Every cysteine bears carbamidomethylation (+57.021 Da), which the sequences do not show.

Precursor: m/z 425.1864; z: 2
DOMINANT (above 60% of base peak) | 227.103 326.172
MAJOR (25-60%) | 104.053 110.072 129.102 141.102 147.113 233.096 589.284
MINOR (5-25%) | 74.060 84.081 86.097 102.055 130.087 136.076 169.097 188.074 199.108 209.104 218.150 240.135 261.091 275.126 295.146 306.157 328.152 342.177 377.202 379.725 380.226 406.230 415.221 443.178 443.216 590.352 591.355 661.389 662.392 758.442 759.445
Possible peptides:
1. MEPDTEK, probability 0.60
2. another sequence or form, probability 0.40
Precursor neutral mass: 848.358 Da
Assignments: 589.284 -> y5, 233.096 -> a2, 104.053 -> M immonium, 147.113 -> y1, 129.102 -> y1-H2O, 130.087 -> y1-NH3, 84.081 -> K-NH3 immonium, 74.060 -> T immonium, 377.202 -> y3, 261.091 -> b2, 295.146 -> y5++, 102.055 -> E immonium, 443.178 -> EPDT internal

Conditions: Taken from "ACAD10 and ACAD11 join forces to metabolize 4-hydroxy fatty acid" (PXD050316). Sampled organism(s): Homo sapiens. Recorded for this sample: material: cell lysate affinity pull-down; extract: anti-HA pull-down. Peptides were produced with trypsin as the protease. Peptides were fragmented with HCD and the spectra were recorded on Orbitrap Fusion Lumos.